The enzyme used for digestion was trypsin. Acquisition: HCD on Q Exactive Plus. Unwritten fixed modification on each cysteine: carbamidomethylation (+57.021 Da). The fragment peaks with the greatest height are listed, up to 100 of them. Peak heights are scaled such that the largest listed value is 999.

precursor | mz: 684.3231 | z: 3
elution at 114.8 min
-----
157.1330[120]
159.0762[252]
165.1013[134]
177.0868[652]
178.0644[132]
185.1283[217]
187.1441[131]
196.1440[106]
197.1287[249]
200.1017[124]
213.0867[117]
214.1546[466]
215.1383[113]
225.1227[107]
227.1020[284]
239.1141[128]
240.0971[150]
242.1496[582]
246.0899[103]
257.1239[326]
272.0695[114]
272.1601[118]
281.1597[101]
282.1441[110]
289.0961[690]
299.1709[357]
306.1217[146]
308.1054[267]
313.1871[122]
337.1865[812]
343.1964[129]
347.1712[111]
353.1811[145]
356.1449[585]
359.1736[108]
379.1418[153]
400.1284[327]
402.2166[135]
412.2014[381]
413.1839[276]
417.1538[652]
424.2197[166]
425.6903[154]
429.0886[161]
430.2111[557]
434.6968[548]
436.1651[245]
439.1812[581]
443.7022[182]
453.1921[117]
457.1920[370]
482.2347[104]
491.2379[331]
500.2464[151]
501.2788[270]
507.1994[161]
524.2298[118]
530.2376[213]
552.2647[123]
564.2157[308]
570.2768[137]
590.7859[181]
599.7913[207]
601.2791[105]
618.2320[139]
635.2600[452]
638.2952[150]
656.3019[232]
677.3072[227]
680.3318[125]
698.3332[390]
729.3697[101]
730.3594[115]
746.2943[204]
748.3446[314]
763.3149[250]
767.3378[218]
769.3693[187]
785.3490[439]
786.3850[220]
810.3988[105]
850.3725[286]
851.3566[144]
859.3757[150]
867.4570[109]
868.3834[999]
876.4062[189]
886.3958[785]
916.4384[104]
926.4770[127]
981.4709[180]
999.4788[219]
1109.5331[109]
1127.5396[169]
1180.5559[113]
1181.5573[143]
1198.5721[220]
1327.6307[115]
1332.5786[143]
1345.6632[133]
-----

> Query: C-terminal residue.
Serine (S)

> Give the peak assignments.
177.0868	y2 +AS
242.1496	b2 +QI
299.1709	b3 +G
430.2111	b4 +M
656.3019	b6 +PE
785.3490	b7 +E
886.3958	b8 +T
999.4788	b9 +L
1127.5396	b10 +Q
1198.5721	b11 +A
159.0762	y2-18
272.1601	y3-18
225.1227	b2-17
281.1597	b3-18
282.1441	b3-17
412.2014	b4-18
413.1839	b4-17
638.2952	b6-18
767.3378	b7-18
868.3834	b8-18
981.4709	b9-18
1109.5331	b10-18
1180.5559	b11-18
1181.5573	b11-17
1327.6307	b12-18
214.1546	a2
402.2166	a4
313.1871	int(LQA)
343.1964	int(TLQ)
347.1712	int(QAF)
356.1449	int(PEE)
379.1418	int(AFC)
417.1538	int(CQQ)
436.1651	int(FCQ)
457.1920	int(PEET)
507.1994	int(QAFC)
530.2376	int(CQQL)
570.2768	int(PEETL)
698.3332	int(PEETLQ)

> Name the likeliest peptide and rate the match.
QIGMPEETLQAFCQQLAS (confidence 99%)

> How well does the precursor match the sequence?
The computed m/z is 684.3239; the error is therefore -1.2 ppm.

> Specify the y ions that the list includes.
y2.